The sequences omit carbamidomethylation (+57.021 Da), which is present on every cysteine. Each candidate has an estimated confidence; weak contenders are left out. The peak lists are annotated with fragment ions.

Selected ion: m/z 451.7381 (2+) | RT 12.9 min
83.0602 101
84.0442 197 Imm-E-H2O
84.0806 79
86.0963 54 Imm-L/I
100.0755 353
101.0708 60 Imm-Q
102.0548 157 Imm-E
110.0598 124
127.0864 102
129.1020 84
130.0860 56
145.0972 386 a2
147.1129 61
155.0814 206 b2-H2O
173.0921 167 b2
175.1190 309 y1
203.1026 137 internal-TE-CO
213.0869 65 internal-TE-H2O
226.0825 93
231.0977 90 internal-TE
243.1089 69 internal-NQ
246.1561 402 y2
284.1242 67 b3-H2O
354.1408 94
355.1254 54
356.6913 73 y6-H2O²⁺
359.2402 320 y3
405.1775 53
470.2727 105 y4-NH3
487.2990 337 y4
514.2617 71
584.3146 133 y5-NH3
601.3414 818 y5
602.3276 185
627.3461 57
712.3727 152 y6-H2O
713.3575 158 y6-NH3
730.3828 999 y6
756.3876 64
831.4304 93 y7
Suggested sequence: ATENQLAR
Est. probability: 75%
Next best: other (25%)
Neutral mass: 901.462 Da

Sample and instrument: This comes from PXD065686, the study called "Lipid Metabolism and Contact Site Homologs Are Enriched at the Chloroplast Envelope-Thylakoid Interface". The origin of the sample is Lathyrus oleraceus. The protease here was trypsin. Instrument used: Orbitrap Eclipse.